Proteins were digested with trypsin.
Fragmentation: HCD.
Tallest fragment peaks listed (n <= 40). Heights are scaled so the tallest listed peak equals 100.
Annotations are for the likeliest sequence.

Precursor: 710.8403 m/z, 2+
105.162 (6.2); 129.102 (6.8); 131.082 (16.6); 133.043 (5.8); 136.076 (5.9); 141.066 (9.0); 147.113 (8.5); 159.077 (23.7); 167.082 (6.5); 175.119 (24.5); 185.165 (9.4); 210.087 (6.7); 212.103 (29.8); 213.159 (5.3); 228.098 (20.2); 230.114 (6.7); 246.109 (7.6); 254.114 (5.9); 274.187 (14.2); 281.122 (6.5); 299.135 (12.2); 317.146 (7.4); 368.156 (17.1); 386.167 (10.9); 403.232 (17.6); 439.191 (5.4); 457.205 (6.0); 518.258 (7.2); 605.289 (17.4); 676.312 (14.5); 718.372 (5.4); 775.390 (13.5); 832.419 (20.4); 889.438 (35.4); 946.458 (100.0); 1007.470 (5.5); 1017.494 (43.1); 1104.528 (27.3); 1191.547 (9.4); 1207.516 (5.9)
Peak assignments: {"y1 +R": 175.119, "y2 +V": 274.187, "y3 +E": 403.232, "y4 +D": 518.258, "y5 +S": 605.289, "y6 +L": 718.372, "y7 +G": 775.390, "y8 +G": 832.419, "y9 +G": 889.438, "y10 +G": 946.458, "y11 +A": 1017.494, "y12 +S": 1104.528, "y13 +S": 1191.547, "b2 +AS": 159.077, "b3 +A": 230.114, "b4 +S": 317.146, "b2-H2O": 141.066, "b3-H2O": 212.103, "b4-H2O": 299.135, "b5-H2O": 386.167, "b6-H2O": 457.205, "a2": 131.082, "SAS-H2O internal": 228.098, "SAS internal": 246.109}
Plausible peptides:
1. ASASSAGGGGLSDEVR (99%)
Theoretical neutral mass: 1419.6590 Da
Observed mass: 1419.666 Da
Peptide ends: one end was not made by the enzyme
Order taken from the database: A1-S2